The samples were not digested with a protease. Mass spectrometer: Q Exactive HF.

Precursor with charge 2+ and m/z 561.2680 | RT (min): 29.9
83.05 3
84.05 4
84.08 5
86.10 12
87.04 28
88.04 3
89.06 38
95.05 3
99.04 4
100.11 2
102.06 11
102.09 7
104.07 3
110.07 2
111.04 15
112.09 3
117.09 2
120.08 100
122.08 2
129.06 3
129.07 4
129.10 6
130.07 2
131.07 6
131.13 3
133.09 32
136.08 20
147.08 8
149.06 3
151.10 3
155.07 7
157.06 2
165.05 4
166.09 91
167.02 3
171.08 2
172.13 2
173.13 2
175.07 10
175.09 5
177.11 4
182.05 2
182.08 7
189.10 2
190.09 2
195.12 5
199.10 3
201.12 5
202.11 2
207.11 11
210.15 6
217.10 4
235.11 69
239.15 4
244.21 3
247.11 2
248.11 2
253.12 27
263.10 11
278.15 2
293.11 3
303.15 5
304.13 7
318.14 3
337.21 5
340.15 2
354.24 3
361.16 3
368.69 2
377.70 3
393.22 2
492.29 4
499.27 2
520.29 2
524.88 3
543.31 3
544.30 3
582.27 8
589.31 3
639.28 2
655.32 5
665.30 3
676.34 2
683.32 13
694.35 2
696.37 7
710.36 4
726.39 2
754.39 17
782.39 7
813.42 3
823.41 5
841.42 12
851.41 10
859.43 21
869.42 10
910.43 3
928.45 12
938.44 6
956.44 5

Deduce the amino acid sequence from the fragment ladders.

Precursor m/z 561.2680, charge 2+, neutral mass 1120.521 Da.

The y-ion series, read from the C-terminus, with a start of 19.018 (water plus a proton):
y1 166.09: +147.07 = F
y2 253.12: +87.03 = S
y3 340.15: +87.03 = S
y 696.37: +356.22 = an unread stretch
y 859.43: +163.06 = Y
From the last y ion to the intact peptide (MH+): 262.10 = maybe D + F, or M + M; order not shown

b ions: N-terminus first, starting mass one proton (1.007):
b2 263.10: +262.09 = maybe D + F, or M + M; order not shown
b4 582.27: +319.17 = maybe R + Y; order not shown
b5 683.32: +101.05 = T
b6 782.39: +99.07 = V
b7 869.42: +87.03 = S
b8 956.44: +87.02 = S
From the final b ion to the full peptide (MH+, water subtracted): 147.08 = F

From b 582.27, y 696.37 and the neutral mass: 156.10 = R

Combined: <gap 262.09>YRTVSSF. These steps give only the mass of each gap.

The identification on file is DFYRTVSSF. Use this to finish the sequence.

DF weighs 262.095, for the gap of 262.09.
The whole peptide comes to 1120.519 Da, against 1120.521 measured.

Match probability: 99%
Fragment ions:
a1 88.04
immonium R-NH3 112.09
immonium F 120.08
immonium Y 136.08
int. SS-CO 147.08
int. SS-H2O 157.06
y1 166.09
int. TV-CO 173.13
int. SS 175.07
int. TV 201.12
a2 235.11
y2 253.12
b2 263.10
y3 340.15
int. YRTV 520.29
b4 582.27
a5 655.32
b5-H2O 665.30
b5 683.32
y6 696.37
a6 754.39
b6 782.39
y7-H2O 841.42
b7-H2O 851.41
y7 859.43
b7 869.42
a8 928.45
b8-H2O 938.44
b8 956.44